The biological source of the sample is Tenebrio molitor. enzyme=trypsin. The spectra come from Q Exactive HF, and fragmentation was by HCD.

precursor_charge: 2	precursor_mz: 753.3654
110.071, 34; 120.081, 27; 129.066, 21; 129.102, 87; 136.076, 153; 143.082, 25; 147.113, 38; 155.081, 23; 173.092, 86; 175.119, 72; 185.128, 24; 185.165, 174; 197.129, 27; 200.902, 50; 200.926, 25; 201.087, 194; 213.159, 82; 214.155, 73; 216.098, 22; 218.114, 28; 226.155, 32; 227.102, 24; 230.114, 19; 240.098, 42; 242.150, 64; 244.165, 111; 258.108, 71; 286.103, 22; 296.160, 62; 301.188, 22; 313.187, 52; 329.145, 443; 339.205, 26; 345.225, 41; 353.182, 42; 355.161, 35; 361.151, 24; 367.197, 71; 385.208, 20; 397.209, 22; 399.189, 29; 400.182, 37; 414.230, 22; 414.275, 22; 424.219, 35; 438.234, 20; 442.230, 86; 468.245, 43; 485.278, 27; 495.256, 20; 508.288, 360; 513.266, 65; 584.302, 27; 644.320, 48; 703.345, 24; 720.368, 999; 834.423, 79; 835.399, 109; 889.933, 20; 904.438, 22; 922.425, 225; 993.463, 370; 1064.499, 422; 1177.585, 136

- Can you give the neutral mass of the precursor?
  1504.716 Da, obtained as 2 × (m/z − 1.00728).

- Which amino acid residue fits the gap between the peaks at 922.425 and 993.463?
  The gap comes to 71.038. The residue that fits is alanine (A), residue mass 71.037.

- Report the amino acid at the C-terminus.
  Arginine, written R.

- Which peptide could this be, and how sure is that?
  AEQLAASDPDYGLR - 0.99

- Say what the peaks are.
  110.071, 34 [none]; 120.081, 27 [none]; 129.066, 21 [none]; 129.102, 87 [none]; 136.076, 153 [Imm-Y]; 143.082, 25 [int(AA)]; 147.113, 38 [none]; 155.081, 23 [none]; 173.092, 86 [a2]; 175.119, 72 [y1]; 185.128, 24 [int(LA)]; 185.165, 174 [none]; 197.129, 27 [none]; 200.902, 50 [none]; 200.926, 25 [none]; 201.087, 194 [b2]; 213.159, 82 [none]; 214.155, 73 [int(QL-CO)]; 216.098, 22 [none]; 218.114, 28 [none]; 226.155, 32 [none]; 227.102, 24 [none]; 230.114, 19 [int(AAS)]; 240.098, 42 [int(EQ-H2O)]; 242.150, 64 [int(QL)]; 244.165, 111 [none]; 258.108, 71 [int(EQ)]; 286.103, 22 [none]; 296.160, 62 [none]; 301.188, 22 [none]; 313.187, 52 [int(QLA)]; 329.145, 443 [b3]; 339.205, 26 [none]; 345.225, 41 [y3]; 353.182, 42 [none]; 355.161, 35 [none]; 361.151, 24 [none]; 367.197, 71 [none]; 385.208, 20 [none]; 397.209, 22 [none]; 399.189, 29 [none]; 400.182, 37 [none]; 414.230, 22 [none]; 414.275, 22 [none]; 424.219, 35 [b4-H2O]; 438.234, 20 [none]; 442.230, 86 [b4]; 468.245, 43 [none]; 485.278, 27 [none]; 495.256, 20 [b5-H2O]; 508.288, 360 [y4]; 513.266, 65 [b5]; 584.302, 27 [b6]; 644.320, 48 [y12-H2O²⁺]; 703.345, 24 [y6-NH3]; 720.368, 999 [y6]; 834.423, 79 [none]; 835.399, 109 [y7]; 889.933, 20 [none]; 904.438, 22 [none]; 922.425, 225 [y8]; 993.463, 370 [y9]; 1064.499, 422 [y10]; 1177.585, 136 [y11]

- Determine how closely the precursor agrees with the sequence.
  A theoretical m/z of 753.3652 puts the error at +0.3 ppm.

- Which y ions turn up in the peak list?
  y1, y3, y4, y6, y7, y8, y9, y10 and y11.